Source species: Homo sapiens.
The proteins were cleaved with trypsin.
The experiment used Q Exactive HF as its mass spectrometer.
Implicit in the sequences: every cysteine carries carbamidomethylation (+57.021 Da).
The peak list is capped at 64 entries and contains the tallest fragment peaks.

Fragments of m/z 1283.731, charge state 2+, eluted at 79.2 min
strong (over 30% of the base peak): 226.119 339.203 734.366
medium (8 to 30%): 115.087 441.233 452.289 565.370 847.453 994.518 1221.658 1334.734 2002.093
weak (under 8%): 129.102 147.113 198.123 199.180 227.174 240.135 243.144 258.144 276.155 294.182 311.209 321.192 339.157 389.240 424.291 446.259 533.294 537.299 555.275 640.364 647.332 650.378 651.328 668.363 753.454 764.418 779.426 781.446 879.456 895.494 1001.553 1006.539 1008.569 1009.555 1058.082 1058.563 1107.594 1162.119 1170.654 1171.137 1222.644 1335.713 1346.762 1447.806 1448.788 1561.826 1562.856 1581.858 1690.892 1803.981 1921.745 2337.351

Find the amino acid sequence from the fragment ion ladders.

The precursor's neutral mass is 2565.447 Da, given m/z 1283.731 and charge 2+.

y ladder, read from the C-terminal end, beginning with water plus a proton (19.018):
y1 147.113: +128.095 = K
y2 276.155: +129.042 = E
y3 389.240: +113.085 = L/I
y4 446.259: +57.019 = G
y5 533.294: +87.035 = S
y6 647.332: +114.038 = N
y7 734.366: +87.034 = S
y8 847.453: +113.087 = L/I
y9 994.518: +147.065 = F
y10 1107.594: +113.076 = L/I
y12 1334.734: +227.140 = a gap that fits A + R, or L/I + N, or Q + V (order open)
y13 1447.806: +113.072 = L/I
y15 1690.892: +243.086 = a gap that fits D + Q, or E + N, or G + W (order open)
y16 1803.981: +113.089 = L/I
y18 2002.093: +198.112 = a gap that fits P + T (order open)
MH+ minus the last y ion: 564.36 = an open gap

b ladder from the N-terminus, baseline proton = 1.007:
b2 227.174: +226.167 = maybe L/I + L/I
b4 452.289: +225.115 = a gap that fits P + Q (order open)
b5 565.370: +113.081 = L/I

From these steps alone: [gap 226.167][gap 225.115]L[gap 198.112]L[gap 243.086]L[gap 227.140]LFLSNSGLEK. L is written for L/I.

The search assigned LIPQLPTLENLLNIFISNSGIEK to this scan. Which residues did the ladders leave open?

The gap of 226.167 is LI, calculated 226.168.
The gap of 225.115 is PQ, calculated 225.111.
The gap of 198.112 is PT, calculated 198.100.
The gap of 243.086 is EN, calculated 243.086.
The gap of 227.140 is LN, calculated 227.127.
Total: 2565.442 Da calculated, 2565.447 Da from the precursor.

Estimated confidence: 99%
Fragment assignments:
y1-H2O	129.10
y1	147.11
internal-PQ-CO	198.12
a2	199.18
internal-PQ	226.12
b2	227.17
y2-H2O	258.14
y2	276.16
internal-IPQ	339.20
y3	389.24
a4	424.29
internal-PTLE	441.23
y4	446.26
b4	452.29
y5	533.29
internal-PQLPT	537.30
internal-PTLEN	555.28
b5	565.37
y6	647.33
internal-PTLENL	668.36
y7	734.37
y14^2	781.45
y8	847.45
y9	994.52
y18^2	1001.55
y19^2	1058.08
y10	1107.59
y21-NH3^2	1162.12
y21^2	1170.65
y11	1221.66
y12	1334.73
y13	1447.81
y15	1690.89
y16	1803.98
y18	2002.09